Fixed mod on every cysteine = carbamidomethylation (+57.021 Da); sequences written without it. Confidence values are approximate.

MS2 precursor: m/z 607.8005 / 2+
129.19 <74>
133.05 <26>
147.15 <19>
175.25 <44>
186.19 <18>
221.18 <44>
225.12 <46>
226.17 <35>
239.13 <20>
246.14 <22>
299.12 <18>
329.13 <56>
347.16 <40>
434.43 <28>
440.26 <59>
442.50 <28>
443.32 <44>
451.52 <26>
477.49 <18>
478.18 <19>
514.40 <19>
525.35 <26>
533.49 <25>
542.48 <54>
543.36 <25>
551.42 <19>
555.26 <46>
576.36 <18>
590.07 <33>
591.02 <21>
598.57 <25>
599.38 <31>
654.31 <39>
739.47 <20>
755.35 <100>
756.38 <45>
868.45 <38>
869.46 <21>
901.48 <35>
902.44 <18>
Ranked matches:
  EGCITVDHKR, near certain, 99%
Backbone bonds with an ion: 6 of 9
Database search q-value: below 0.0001
Protein match: Uncharacterized ferredoxin-like protein YdhY (ydhY, P0AAL7)
Location: 146-155
Species: Escherichia coli
Order not fixed by the main ion series: E1-C3, H8-K9
Assigned peaks: y1 at 175.25; y3 at 440.26; y4 at 555.26; y5 at 654.31; y6 at 755.35; y7 at 868.45; b3 at 347.16; b3-H2O at 329.13; p-H2O++ at 598.57; y6 13C at 756.38; y7 13C at 869.46

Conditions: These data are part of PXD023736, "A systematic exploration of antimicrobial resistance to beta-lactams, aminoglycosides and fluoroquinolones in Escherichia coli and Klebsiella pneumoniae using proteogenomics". Biological source: Escherichia coli. The sample: material: cell pellet; medium: Mueller-Hinton II broth; time: overnight culture. Digestion enzyme: trypsin. Instrument used: Orbitrap Fusion Lumos. Fragmentation used: HCD. Fragment tolerance: 0.5 m/z.